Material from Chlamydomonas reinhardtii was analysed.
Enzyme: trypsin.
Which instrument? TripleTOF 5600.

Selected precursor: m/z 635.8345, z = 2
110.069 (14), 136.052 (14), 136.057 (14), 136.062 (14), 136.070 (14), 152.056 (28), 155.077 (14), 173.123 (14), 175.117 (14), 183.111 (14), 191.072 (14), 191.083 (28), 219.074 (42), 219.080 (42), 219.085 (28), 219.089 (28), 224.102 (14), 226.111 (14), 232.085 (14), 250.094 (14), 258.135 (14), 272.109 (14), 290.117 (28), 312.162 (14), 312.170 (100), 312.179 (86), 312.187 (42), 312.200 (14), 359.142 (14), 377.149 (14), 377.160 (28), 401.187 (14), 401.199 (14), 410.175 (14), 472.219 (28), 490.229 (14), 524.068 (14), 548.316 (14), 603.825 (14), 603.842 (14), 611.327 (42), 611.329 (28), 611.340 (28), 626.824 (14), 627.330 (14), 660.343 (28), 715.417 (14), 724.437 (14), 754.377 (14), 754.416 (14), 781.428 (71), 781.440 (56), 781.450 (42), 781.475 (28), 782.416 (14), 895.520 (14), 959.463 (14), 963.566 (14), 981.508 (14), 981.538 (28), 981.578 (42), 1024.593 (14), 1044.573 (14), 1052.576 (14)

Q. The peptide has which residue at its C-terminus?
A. Arginine (R).

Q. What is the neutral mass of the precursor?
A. 1269.654 Da, where the mass equals 2 times (m/z − 1.00728).

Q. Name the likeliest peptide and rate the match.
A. {"M[Oxidation]AASLGIAIDHR": "99%"}

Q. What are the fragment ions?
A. 312.18 is y2; 781.43 is y7; 219.08 is b2; 611.33 is y5; 191.08 is a2; 290.12 is b3; 472.22 is b5-H2O; 660.34 is b7; 981.54 is y9; 110.07 is immonium H; 175.12 is y1; 272.11 is b3-H2O; 359.14 is b4-H2O; 377.15 is b4; 410.18 is y3-NH3; 490.23 is b5; 626.82 is prec-H2O^2; 627.33 is prec-NH3^2; 1052.58 is y10